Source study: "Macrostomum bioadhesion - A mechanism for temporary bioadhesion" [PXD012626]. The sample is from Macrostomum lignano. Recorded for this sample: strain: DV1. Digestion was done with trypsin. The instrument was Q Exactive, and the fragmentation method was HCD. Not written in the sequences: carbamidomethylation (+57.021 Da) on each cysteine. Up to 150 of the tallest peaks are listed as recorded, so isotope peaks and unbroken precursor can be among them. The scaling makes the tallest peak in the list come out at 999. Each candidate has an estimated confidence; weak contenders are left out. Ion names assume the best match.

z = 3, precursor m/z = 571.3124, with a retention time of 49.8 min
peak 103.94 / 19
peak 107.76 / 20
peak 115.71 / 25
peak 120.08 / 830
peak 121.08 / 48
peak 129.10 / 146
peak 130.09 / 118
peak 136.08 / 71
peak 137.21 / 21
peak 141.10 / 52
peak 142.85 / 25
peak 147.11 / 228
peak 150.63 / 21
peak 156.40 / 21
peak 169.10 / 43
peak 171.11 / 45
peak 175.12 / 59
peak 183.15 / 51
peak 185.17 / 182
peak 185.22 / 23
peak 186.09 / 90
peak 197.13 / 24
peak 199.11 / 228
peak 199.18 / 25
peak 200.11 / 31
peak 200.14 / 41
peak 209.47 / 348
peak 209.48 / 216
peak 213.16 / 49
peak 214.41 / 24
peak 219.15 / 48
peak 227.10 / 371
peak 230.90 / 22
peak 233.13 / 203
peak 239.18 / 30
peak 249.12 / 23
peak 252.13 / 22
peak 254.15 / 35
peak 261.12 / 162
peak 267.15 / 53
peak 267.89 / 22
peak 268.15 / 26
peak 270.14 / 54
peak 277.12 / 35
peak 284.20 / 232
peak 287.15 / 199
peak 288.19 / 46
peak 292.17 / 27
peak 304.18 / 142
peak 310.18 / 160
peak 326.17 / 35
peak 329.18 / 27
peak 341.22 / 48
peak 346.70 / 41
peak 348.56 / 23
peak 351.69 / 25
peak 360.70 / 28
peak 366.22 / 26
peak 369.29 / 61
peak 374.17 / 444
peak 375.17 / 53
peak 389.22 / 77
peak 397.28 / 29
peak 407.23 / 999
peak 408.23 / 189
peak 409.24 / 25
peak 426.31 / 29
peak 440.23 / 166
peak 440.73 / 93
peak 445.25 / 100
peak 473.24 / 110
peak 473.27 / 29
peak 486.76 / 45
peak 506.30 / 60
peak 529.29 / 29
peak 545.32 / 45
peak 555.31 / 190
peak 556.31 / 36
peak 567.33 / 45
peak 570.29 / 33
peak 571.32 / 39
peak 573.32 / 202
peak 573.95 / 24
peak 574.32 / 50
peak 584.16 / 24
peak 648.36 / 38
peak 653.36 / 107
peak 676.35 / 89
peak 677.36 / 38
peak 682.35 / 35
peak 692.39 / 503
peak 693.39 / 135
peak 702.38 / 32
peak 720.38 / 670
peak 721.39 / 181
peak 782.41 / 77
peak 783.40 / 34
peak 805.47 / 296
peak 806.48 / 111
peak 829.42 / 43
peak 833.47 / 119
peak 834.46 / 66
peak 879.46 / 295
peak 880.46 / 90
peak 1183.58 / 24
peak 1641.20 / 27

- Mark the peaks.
  147.11	y1 +K
310.18	y2 +Y
407.23	y3 +P
506.30	y4 +V
653.36	y5 +F
782.41	y6 +E
879.46	y7 +P
440.23	y7++
304.18	b2 +FR
573.32	b5 +PAT
720.38	b6 +F
360.70	b6++
833.47	b7 +L
129.10	y1-H2O
130.09	y1-NH3
292.17	y2-H2O
389.22	y3-H2O
287.15	b2-NH3
555.31	b5-H2O
702.38	b6-H2O
351.69	b6-H2O++
545.32	a5
692.39	a6
805.47	a7
141.10	int. PA-CO
169.10	int. PA
197.13	int. VP
199.11	int. PE-CO
227.10	int. PE
233.13	int. PY-CO
249.12	int. TF
252.13	int. PAT-H2O
261.12	int. PY
270.14	int. PAT
277.12	int. EF
374.17	int. PEF
473.24	int. PEFV
570.29	int. PEFVP
120.08	F immonium
136.08	Y immonium
121.08	F immonium 13C
200.11	int. PE-CO 13C
375.17	int. PEF 13C
408.23	y3 13C
409.24	y3 13C2
440.73	y7++ 13C
556.31	b5-H2O 13C
574.32	b5 13C
693.39	a6 13C
721.39	b6 13C
806.48	a7 13C
880.46	y7 13C

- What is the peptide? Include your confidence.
    FRPATFLPEFVPYK | 99%

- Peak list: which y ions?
  y1, y2, y3, y4, y5, y6 and y7.

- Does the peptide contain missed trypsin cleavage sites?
  There are none.

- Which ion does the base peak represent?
  The ion at m/z 407.23 is y3, corresponding to the last 3 residues (PYK), charge 1+.